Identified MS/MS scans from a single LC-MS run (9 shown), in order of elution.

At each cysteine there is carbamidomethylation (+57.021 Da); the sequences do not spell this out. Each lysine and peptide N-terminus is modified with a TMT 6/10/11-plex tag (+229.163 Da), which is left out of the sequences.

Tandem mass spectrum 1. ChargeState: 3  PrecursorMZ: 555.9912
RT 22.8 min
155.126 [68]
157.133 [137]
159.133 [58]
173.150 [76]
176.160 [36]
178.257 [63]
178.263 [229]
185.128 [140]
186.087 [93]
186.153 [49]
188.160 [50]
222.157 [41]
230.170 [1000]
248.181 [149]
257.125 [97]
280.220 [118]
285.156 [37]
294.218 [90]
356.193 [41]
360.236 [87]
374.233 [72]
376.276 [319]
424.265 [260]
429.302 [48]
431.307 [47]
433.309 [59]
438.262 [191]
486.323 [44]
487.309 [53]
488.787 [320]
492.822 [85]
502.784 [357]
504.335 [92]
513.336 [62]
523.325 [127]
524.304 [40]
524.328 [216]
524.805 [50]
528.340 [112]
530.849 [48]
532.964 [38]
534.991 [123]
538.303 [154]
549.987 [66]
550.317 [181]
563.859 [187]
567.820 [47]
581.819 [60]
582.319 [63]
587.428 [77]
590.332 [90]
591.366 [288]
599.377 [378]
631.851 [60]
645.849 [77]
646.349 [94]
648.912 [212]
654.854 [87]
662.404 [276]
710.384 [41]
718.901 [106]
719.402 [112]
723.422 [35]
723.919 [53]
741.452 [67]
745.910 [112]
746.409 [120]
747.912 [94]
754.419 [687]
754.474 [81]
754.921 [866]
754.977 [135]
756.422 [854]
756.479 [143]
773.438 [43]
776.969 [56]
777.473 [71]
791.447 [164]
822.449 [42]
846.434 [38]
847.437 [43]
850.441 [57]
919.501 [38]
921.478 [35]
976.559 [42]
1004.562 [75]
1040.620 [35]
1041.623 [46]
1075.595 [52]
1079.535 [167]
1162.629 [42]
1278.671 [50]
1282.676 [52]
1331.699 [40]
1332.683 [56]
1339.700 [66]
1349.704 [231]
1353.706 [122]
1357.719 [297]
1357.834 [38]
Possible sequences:
1) KCQEASQK (0.99)
Elemental formula: C62[13C]12H127N16[15N]3O21S
Theoretical neutral mass: 1664.9488 Da
Peak annotations: 230.170: tag ion, 294.218: b1^2, 374.233: b2^2, 376.276: y1, 438.262: b3^2, 486.323: y2-18, 487.309: y2-17, 502.784: b4^2, 504.335: y2, 538.303: b5^2, 549.987: p-18^3, 550.317: p-17^3, 581.819: b6^2, 582.319: b6^2 M+1, 587.428: b1, 591.366: y3, 645.849: b7^2, 646.349: b7^2 M+1, 662.404: y4, 773.438: y5-18, 791.447: y5, 919.501: y6, 976.559: a4, 1004.562: b4, 1075.595: b5, 1079.535: y7, 1162.629: b6

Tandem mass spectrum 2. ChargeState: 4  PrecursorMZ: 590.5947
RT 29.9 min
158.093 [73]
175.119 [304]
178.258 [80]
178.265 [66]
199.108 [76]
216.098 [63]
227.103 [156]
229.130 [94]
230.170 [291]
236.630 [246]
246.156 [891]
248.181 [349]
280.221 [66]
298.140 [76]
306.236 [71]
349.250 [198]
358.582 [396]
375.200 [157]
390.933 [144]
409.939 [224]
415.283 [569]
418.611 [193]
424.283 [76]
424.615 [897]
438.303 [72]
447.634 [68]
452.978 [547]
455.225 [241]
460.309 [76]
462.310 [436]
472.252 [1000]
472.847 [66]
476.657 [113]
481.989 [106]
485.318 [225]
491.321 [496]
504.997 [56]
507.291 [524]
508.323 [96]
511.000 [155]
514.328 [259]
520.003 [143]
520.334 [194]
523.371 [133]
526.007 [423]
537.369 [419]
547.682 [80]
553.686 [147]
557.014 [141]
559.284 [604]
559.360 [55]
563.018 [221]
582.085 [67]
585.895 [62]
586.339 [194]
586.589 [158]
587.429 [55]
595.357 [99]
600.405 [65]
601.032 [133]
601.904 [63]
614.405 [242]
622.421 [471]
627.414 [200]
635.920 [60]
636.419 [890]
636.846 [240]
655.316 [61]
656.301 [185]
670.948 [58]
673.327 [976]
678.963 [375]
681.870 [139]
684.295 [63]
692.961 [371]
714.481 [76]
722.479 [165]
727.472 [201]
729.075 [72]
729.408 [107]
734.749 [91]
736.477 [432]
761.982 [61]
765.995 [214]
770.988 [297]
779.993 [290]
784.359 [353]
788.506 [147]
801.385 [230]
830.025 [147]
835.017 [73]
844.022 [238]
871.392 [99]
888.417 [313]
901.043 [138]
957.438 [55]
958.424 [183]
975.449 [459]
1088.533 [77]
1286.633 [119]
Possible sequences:
1) KKEPTISSQNSPEAR (0.99)
Elemental formula: C93[13C]12H178N25[15N]3O32
Theoretical neutral mass: 2358.3476 Da
Peak annotations: 158.093: y1-17, 175.119: y1, 199.108: internal PT, 216.098: internal SQ, 227.103: internal EP, 229.130: y2-17, 230.170: tag ion, 236.630: y4^2, 246.156: y2, 298.140: internal PEA, 358.582: b3^3, 375.200: y3, 390.933: b4^3, 424.615: b5^3, 455.225: y4-17, 462.310: b6^3, 472.252: y4, 472.847: b2^2, 491.321: b7^3, 520.334: b8^3, 537.369: b3^2, 559.284: y5, 563.018: b9^3, 585.895: b4^2, 586.339: p-17^4, 586.589: p-17^4 M+1, 587.429: b1, 601.032: b10^3, 627.414: b5-18^2, 636.419: b5^2, 655.316: y6-18, 656.301: y6-17, 673.327: y6, 692.961: b6^2, 727.472: b7-18^2, 736.477: b7^2, 770.988: b8-18^2, 779.993: b8^2, 784.359: y7-17, 801.385: y7, 835.017: b9-18^2, 844.022: b9^2, 871.392: y8-17, 888.417: y8, 901.043: b10^2, 957.438: y9-18, 958.424: y9-17, 975.449: y9, 1088.533: y10, 1286.633: y12

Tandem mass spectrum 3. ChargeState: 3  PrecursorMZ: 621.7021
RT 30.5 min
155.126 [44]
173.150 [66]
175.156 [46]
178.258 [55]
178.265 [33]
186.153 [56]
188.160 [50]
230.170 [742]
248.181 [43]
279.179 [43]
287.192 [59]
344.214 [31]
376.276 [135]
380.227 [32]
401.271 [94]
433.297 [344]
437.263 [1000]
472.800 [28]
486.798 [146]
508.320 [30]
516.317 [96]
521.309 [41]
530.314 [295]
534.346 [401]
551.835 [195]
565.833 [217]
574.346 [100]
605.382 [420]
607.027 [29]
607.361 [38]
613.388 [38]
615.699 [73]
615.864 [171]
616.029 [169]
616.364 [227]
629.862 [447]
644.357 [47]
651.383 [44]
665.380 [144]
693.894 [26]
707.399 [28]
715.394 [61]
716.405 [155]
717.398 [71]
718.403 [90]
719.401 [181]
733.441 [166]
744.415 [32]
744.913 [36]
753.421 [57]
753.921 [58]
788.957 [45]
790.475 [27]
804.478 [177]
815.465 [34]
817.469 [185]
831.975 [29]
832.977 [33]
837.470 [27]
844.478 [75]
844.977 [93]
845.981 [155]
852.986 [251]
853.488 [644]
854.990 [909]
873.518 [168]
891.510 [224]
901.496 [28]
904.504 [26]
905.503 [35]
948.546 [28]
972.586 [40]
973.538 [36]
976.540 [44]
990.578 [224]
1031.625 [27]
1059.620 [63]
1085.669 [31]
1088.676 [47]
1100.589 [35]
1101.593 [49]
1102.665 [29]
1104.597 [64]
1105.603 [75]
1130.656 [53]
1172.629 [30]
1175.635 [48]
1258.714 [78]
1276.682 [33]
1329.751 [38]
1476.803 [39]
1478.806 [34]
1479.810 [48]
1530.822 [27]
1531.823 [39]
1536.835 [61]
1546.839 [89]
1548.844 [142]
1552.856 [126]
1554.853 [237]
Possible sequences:
1) GGGKDVSAQATGK (0.99)
Elemental formula: C71[13C]12H142N19[15N]3O25
Theoretical neutral mass: 1862.0830 Da
Peak annotations: 230.170: tag ion, 287.192: b1, 344.214: b2, 376.276: y1, 433.297: y2, 437.263: b5^2, 486.798: b6^2, 521.309: b7-18^2, 530.314: b7^2, 534.346: y3, 565.833: b8^2, 605.382: y4, 615.699: p-18^3, 616.029: p-17^3, 616.364: p-17^3 M+1, 629.862: b9^2, 665.380: b10^2, 733.441: y5, 744.415: b12^2, 744.913: b12^2 M+1, 788.957: y12^2, 804.478: y6, 873.518: b5, 891.510: y7, 972.586: b6, 990.578: y8, 1031.625: a7, 1059.620: b7, 1102.665: a8, 1105.603: y9, 1130.656: b8, 1258.714: b9, 1329.751: b10

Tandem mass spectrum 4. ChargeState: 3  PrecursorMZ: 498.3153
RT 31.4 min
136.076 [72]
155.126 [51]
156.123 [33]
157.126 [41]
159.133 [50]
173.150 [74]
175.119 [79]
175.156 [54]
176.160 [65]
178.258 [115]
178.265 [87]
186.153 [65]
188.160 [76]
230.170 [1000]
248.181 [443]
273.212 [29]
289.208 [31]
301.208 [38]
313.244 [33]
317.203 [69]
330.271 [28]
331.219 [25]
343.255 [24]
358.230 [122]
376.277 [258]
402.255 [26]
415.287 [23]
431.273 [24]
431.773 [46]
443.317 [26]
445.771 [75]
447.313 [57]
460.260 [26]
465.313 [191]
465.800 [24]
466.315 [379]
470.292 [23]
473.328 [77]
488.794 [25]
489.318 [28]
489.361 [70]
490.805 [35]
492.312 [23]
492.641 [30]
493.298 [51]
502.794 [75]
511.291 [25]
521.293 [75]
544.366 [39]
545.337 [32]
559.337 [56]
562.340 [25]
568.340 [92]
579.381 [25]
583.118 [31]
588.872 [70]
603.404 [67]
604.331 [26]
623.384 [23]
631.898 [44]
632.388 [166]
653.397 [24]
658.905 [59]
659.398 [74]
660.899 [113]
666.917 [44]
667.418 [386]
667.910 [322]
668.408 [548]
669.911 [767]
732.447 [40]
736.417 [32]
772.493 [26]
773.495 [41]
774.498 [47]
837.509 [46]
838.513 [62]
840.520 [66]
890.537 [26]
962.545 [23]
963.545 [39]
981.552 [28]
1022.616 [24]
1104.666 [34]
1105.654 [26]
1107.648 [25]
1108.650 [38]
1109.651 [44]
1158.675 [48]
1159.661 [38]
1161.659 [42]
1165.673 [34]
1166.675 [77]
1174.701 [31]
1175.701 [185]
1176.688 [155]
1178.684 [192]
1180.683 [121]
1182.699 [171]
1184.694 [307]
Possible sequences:
1) SSKENLK (0.90)
Elemental formula: C57[13C]12H120N13[15N]3O19
Theoretical neutral mass: 1491.9229 Da
Peak annotations: 230.170: tag ion, 289.208: a1, 317.203: b1, 376.277: y1, 445.771: b4^2, 489.361: y2, 492.312: p-18^3, 492.641: p-17^3, 502.794: b5^2, 559.337: b6^2, 588.872: y6^2, 603.404: y3, 732.447: y4, 890.537: b4

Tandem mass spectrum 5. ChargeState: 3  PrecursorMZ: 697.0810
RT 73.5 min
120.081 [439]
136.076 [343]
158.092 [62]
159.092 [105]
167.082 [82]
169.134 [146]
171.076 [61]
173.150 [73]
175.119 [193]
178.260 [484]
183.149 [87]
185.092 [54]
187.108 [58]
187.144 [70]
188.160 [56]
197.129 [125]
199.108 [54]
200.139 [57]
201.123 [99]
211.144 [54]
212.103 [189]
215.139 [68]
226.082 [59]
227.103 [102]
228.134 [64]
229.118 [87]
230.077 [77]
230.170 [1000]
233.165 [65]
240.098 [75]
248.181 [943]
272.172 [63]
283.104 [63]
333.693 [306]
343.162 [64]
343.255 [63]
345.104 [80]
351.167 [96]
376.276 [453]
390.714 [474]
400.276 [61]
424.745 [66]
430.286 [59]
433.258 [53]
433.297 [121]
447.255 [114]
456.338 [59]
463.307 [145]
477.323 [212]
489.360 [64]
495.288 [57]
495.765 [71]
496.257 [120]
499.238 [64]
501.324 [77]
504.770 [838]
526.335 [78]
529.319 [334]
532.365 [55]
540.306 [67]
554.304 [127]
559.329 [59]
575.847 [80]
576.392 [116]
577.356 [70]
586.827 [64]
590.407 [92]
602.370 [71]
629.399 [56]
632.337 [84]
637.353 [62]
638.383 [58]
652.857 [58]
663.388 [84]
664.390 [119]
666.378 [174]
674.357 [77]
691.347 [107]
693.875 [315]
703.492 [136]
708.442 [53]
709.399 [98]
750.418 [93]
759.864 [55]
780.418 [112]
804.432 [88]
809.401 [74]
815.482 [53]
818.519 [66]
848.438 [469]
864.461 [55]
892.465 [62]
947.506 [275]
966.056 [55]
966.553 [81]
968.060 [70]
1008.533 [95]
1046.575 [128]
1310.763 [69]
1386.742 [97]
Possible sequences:
1) SLEDRVTAAVDLITK (0.90)
Elemental formula: C86[13C]8H163N21[15N]2O29
Theoretical neutral mass: 2088.2196 Da
Peak annotations: 230.170: tag ion, 376.276: y1, 430.286: b2, 477.323: y2, 559.329: b3, 586.827: b9^2, 590.407: y3, 674.357: b4, 693.875: b11^2, 703.492: y4, 708.442: y11^2, 750.418: b12^2, 818.519: y5, 1386.742: b11

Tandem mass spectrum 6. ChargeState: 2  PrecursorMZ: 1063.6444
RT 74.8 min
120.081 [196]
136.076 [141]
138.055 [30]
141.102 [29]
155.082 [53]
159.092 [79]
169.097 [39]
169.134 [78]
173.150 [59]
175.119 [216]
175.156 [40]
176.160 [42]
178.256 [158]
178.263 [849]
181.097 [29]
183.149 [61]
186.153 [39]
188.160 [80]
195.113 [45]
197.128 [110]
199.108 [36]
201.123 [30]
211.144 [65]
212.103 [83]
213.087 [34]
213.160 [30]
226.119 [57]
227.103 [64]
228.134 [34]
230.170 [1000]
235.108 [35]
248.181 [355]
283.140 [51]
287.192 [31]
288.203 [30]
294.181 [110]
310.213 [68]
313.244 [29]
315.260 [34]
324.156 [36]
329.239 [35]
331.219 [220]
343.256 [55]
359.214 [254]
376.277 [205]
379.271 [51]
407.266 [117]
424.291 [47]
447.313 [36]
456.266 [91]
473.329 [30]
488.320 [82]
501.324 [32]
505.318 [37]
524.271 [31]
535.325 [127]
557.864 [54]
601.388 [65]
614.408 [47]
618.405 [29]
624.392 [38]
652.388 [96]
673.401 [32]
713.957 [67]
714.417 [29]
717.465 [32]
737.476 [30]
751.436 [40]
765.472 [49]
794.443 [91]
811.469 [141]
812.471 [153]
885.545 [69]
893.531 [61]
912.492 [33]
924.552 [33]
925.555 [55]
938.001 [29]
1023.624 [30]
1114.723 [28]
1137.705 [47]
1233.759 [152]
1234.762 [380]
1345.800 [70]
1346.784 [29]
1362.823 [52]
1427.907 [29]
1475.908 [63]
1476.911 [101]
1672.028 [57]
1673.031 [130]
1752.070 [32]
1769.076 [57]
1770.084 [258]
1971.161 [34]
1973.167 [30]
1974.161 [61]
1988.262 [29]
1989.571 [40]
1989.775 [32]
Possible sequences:
1) EPPVLQPLVLPPELSIR (0.99)
Elemental formula: C97[13C]4H169N22[15N]O26
Theoretical neutral mass: 2125.2714 Da
Peak annotations: 175.119: y1, 230.170: tag ion, 288.203: y2, 331.219: a1, 359.214: b1, 456.266: b2, 488.320: y4, 624.392: a4, 652.388: b4, 714.417: y6, 737.476: a5, 765.472: b5, 794.443: y7-17, 811.469: y7, 893.531: b6, 924.552: y8, 1023.624: y9, 1233.759: y11

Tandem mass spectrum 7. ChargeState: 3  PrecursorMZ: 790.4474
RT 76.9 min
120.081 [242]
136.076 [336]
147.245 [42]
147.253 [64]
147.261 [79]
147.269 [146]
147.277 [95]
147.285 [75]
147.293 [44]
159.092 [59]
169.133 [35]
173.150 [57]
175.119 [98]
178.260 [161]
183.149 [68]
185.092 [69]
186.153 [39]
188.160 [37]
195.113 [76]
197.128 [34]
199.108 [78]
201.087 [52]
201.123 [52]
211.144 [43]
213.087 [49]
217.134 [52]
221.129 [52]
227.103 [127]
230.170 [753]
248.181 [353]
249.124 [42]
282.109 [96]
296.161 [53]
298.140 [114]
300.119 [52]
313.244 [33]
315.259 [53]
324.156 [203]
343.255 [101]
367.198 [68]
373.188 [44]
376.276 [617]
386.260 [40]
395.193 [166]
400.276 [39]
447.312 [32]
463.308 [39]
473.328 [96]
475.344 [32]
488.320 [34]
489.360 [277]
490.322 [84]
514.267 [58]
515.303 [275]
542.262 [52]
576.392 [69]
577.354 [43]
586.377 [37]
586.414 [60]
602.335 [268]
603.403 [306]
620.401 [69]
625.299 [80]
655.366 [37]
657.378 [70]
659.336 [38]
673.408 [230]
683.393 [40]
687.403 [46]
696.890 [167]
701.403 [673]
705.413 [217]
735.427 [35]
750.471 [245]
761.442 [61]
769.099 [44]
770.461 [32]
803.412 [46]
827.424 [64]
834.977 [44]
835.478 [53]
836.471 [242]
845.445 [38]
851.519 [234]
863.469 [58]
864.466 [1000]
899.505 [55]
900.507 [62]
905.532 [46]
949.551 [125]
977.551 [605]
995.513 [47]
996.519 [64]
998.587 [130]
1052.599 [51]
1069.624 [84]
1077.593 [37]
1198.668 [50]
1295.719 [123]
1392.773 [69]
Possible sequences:
1) IGDSVYLPPEAFTFNLK (0.99)
Elemental formula: C107[13C]8H175N21[15N]2O30
Theoretical neutral mass: 2368.3084 Da
Peak annotations: 120.081: imm(F), 136.076: imm(Y), 183.149: internal LP-28, 195.113: internal PP, 199.108: internal PE-28, 201.087: internal EA, 211.144: internal LP, 221.129: internal FT-28, 227.103: internal PE, 230.170: tag ion, 249.124: internal FT, 298.140: internal PEA, 315.259: a1, 324.156: internal PPE, 343.255: b1, 376.276: y1, 395.193: internal PPEA, 400.276: b2, 489.360: y2, 515.303: b3, 542.262: internal PPEAF, 586.377: y3-17, 602.335: b4, 603.403: y3, 673.408: a5, 683.393: b5-18, 696.890: y10^2, 701.403: b5, 750.471: y4, 836.471: a6, 851.519: y5, 864.466: b6, 949.551: a7, 977.551: b7, 998.587: y6, 1052.599: y7-17, 1069.624: y7, 1198.668: y8, 1295.719: y9, 1392.773: y10
Further peaks fit a co-eluting peptide: IAQDLEM(+15.99)YGVNYFSIK (3+, m/z 789.09): 576.392: y3, 657.378: b4, 770.461: b5, 899.505: b6

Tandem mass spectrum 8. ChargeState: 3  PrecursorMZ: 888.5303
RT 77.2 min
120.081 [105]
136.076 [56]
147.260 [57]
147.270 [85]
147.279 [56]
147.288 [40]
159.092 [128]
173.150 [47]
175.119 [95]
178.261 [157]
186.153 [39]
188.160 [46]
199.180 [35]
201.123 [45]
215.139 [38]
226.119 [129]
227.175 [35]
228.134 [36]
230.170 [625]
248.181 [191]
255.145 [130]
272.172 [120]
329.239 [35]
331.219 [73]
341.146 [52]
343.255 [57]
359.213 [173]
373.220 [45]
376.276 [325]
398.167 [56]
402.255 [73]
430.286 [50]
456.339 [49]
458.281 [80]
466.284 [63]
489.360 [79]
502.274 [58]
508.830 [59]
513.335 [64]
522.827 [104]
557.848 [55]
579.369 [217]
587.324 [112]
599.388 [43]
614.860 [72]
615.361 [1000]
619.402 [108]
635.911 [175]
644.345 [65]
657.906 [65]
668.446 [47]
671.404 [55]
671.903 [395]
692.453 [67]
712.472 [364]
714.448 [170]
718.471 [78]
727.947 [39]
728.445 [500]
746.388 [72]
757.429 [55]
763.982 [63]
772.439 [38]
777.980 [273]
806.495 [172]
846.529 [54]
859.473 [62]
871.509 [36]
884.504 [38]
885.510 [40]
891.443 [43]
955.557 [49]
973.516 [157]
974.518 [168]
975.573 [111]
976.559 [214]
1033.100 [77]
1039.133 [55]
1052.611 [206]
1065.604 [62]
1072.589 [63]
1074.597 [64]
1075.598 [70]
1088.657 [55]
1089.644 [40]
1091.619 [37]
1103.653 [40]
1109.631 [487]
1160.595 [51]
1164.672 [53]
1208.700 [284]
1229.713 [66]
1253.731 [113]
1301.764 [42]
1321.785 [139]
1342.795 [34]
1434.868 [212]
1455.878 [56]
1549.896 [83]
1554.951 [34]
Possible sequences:
1) EVEGLKDLLVGPGADLLLTPR (0.99)
Elemental formula: C115[13C]8H209N27[15N]2O35
Theoretical neutral mass: 2662.5675 Da
Peak annotations: 175.119: y1, 199.180: internal LL-28, 215.139: internal LT, 226.119: internal PGA, 227.175: internal LL, 230.170: tag ion, 255.145: y2-17, 272.172: y2, 331.219: a1, 341.146: internal PGAD, 359.213: b1, 373.220: y3, 430.286: a2, 458.281: b2, 557.848: b6^2, 587.324: b3, 599.388: y5, 615.361: b7^2, 644.345: b4, 671.903: b8^2, 712.472: y6, 728.445: b9^2, 757.429: b5, 777.980: b10^2, 806.495: b11^2, 955.557: y9, 976.559: b15^2, 1033.100: b16^2, 1039.133: y18^2, 1052.611: y10, 1089.644: b17^2, 1091.619: y11-18, 1103.653: y19^2, 1109.631: y11, 1208.700: y12, 1229.713: b7, 1321.785: y13, 1342.795: b8, 1434.868: y14, 1455.878: b9, 1549.896: y15, 1554.951: b10

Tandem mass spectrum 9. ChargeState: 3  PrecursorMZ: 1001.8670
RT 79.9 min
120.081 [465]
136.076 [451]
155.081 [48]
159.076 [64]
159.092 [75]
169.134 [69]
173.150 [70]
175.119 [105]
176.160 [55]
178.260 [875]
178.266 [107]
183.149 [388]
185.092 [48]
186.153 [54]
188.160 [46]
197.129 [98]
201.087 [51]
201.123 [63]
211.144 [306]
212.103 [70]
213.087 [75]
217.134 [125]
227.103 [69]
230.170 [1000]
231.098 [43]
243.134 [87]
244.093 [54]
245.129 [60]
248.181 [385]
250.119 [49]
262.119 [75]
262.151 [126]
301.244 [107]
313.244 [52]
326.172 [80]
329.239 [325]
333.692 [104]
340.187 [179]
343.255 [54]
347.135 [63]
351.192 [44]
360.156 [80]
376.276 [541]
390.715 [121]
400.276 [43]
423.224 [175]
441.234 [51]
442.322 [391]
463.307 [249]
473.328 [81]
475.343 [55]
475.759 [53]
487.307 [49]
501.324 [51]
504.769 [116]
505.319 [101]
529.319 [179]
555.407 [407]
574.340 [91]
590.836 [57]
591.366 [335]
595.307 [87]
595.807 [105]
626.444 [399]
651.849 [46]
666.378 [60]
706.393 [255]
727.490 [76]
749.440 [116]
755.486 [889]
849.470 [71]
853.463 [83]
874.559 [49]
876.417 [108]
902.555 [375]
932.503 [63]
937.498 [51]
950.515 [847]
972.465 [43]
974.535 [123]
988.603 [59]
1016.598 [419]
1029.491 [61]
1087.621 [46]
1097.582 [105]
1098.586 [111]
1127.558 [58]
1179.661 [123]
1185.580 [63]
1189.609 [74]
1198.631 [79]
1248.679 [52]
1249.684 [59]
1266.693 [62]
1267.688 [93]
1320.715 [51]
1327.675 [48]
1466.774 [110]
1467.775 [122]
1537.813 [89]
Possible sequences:
1) VILAEFNYSAEPLETFPFDQSK (0.99)
Elemental formula: C135[13C]8H213N27[15N]2O41
Theoretical neutral mass: 3002.5683 Da
Peak annotations: 120.081: imm(F), 136.076: imm(Y), 159.076: internal SA, 183.149: internal PL-28, 201.087: internal AE, 211.144: internal PL, 213.087: internal ET-18, 217.134: internal FP-28, 227.103: internal EP, 230.170: tag ion, 231.098: internal ET, 243.134: internal LE, 244.093: internal DQ, 245.129: internal FP, 262.119: internal FN, 301.244: a1, 329.239: b1, 340.187: internal EPL, 360.156: internal PFD, 376.276: y1, 441.234: internal PLET, 442.322: b2, 463.307: y2, 475.759: y6^2, 555.407: b3, 574.340: y3-17, 591.366: y3, 626.444: b4, 706.393: y4, 727.490: a5, 755.486: b5, 853.463: y5, 874.559: a6, 902.555: b6, 932.503: y6-18, 950.515: y6, 988.603: a7, 1016.598: b7, 1097.582: y7, 1098.586: y7 M+1, 1179.661: b8, 1198.631: y8, 1248.679: b9-18, 1249.684: b9-18 M+1, 1266.693: b9, 1267.688: b9 M+1, 1320.715: b10-17, 1327.675: y9, 1466.774: b11, 1467.775: b11 M+1, 1537.813: y11

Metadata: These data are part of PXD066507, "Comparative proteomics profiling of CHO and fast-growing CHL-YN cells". Source species: Cricetulus griseus. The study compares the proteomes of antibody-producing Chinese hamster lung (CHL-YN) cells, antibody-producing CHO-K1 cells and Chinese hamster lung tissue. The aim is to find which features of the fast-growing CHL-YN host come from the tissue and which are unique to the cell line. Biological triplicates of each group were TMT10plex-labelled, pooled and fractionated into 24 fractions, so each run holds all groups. RIPA lysis, DTT/iodoacetamide, SP3 cleanup, on-bead trypsin digestion, TMT10plex labelling, pooling, basic reversed-phase fractionation into 24 fractions; nanoLC C18 90 min gradient, Orbitrap Fusion Lumos, data-dependent top-15 HCD MS2. The sample: tmt channels: CHO-K1-IgG cells, CHL-YN-IgG cells, lung tissue (triplicates); fraction: 12. Cleavage enzyme: trypsin. MS2 spectra: HCD, acquired on Orbitrap Fusion Lumos.